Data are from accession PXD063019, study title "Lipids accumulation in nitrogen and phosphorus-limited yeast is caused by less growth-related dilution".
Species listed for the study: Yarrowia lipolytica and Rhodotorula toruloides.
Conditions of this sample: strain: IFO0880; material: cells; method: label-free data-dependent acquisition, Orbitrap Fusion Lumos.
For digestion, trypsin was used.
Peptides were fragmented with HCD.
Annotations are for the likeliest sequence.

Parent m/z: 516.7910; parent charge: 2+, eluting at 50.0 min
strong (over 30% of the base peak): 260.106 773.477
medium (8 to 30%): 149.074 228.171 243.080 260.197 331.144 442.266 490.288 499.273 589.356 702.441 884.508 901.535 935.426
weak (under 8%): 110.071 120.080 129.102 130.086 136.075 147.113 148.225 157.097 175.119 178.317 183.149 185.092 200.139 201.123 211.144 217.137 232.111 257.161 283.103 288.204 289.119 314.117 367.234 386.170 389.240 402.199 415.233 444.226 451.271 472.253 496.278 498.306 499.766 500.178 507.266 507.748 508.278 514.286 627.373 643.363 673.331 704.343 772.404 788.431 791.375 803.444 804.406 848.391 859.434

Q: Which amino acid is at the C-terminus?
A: Lysine (K)

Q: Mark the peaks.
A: y7 (773.477), b2 (260.106), y6 (702.441), y8 (901.535), b3 (331.144), y5 (589.356), y8-NH3 (884.508), y8-H2O++ (442.266), y4 (490.288), b2-NH3 (243.080), y2 (260.197), prec-NH3++ (508.278), y1 (147.113), y8++ (451.271), y1-H2O (129.102), b4 (444.226), b3-NH3 (314.117), a2 (232.111), y1-NH3 (130.086), y3 (389.240), internal VT (201.123)

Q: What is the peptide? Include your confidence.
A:
* MQALVTEIK: confident

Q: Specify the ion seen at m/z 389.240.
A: The ion observed at m/z 389.240 is y3. It represents the last 3 residues (EIK), charge 1+.

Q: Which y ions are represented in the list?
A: y1, y2, y3, y4, y5, y6, y7 and y8.

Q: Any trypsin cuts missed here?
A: No, none.